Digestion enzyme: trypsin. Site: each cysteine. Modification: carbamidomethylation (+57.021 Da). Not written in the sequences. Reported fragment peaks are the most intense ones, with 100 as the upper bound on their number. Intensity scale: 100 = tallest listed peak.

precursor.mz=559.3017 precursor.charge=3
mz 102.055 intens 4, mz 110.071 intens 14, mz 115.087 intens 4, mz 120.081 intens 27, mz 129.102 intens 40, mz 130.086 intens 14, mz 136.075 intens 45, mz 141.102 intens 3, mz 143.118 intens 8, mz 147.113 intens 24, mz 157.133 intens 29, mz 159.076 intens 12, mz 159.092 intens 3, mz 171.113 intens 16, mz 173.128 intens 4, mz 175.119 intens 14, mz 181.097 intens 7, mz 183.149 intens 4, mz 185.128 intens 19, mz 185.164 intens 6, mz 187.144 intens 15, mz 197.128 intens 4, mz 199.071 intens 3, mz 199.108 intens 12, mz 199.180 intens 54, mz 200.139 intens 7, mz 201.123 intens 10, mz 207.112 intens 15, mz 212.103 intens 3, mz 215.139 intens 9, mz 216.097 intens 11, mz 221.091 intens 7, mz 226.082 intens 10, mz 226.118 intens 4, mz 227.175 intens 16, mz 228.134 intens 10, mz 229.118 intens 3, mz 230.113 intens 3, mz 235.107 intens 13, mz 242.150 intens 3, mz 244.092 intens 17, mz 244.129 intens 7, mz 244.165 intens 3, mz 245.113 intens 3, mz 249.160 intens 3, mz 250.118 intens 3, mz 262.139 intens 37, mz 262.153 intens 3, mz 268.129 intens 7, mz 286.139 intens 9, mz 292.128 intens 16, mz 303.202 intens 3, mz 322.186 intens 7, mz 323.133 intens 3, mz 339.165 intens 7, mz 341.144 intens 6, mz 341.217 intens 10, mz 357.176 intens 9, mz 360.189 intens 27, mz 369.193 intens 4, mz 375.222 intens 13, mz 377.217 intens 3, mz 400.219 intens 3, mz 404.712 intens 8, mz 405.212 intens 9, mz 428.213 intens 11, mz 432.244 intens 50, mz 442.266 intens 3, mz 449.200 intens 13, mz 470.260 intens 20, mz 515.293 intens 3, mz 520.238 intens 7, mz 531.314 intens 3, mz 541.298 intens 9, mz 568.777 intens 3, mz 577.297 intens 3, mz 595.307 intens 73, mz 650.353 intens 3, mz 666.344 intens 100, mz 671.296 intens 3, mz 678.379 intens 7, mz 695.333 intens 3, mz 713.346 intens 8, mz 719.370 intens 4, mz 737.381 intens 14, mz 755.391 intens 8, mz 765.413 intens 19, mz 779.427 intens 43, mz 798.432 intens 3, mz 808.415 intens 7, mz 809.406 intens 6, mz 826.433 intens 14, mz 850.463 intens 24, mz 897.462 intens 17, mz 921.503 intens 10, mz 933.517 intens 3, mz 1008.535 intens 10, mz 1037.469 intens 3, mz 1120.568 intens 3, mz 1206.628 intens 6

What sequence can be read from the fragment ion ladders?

The precursor is at m/z 559.3017, its charge is 3+, and its neutral mass is 1674.883 Da.

y-ion ladder, read starting at the C-terminus, from H2O plus a proton (19.018):
y1 147.113: +128.095 = K
y2 262.139: +115.026 = D
y3 375.222: +113.083 = L/I
y4 432.244: +57.022 = G
y5 595.307: +163.063 = Y
y6 666.344: +71.037 = A
y7 779.427: +113.083 = L/I
y8 850.463: +71.036 = A
y9 921.503: +71.040 = A
y10 1008.535: +87.032 = S
y12 1206.628: +198.093 = possibly P + T
Intact peptide (MH+) less the final y ion: 469.26 = an unresolved gap

Starting from a proton (1.007), the b series reads from the N-terminus:
b2 227.175: +226.168 = possibly L/I + L/I
b3 341.217: +114.042 = N
b4 470.260: +129.043 = E
b ion 755.391: +285.131 = possibly E + R, or V + W
b ion 826.433: +71.042 = A
b ion 897.462: +71.029 = A

So far the sequence reads {226.168}NE{198.093}SAALAYGLDK, with masses in place of the unread parts. Read L as L or I.

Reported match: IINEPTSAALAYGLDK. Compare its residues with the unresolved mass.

226.168 Da is II, whose residues add up to 226.168.
198.093 Da is PT, whose residues add up to 198.100.
The whole peptide comes to 1674.883 Da, against 1674.883 measured.

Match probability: 0.99
Assigned peaks: 102.055 [immonium E], 129.102 [y1-H2O], 130.086 [y1-NH3], 136.075 [immonium Y], 143.118 [GL-CO internal], 147.113 [y1], 157.133 [AL-CO internal], 159.076 [SA internal], 171.113 [GL internal], 181.097 [PT-H2O internal], 185.128 [AL internal], 199.108 [PT internal], 199.180 [a2], 200.139 [IN-CO internal], 201.123 [LD-CO internal], 207.112 [AY-CO internal], 212.103 [SAA-H2O internal], 216.097 [NE-CO internal], 221.091 [YG internal], 226.082 [NE-H2O internal], 227.175 [b2], 228.134 [IN internal], 229.118 [LD internal], 230.113 [SAA internal], 235.107 [AY internal], 244.092 [NE internal], 244.129 [y2-H2O], 245.113 [y2-NH3], 262.139 [y2], 268.129 [PTS-H2O internal], 286.139 [PTS internal], 292.128 [AYG internal], 323.133 [NEP-H2O internal], 339.165 [INE-H2O internal], 341.144 [NEP internal], 341.217 [b3], 357.176 [INE internal], 375.222 [y3], 405.212 [LAYG internal], 428.213 [PTSAA internal], 432.244 [y4], 442.266 [a4], 449.200 [YGLD internal], 470.260 [b4], 541.298 [PTSAAL internal], 577.297 [y5-H2O], 595.307 [y5], 650.353 [b6-H2O], 666.344 [y6], 737.381 [b7-H2O], 755.391 [b7], 779.427 [y7], 798.432 [a8], 808.415 [b8-H2O], 809.406 [b8-NH3], 826.433 [b8], 850.463 [y8], 897.462 [b9], 921.503 [y9], 1008.535 [y10], 1206.628 [y12]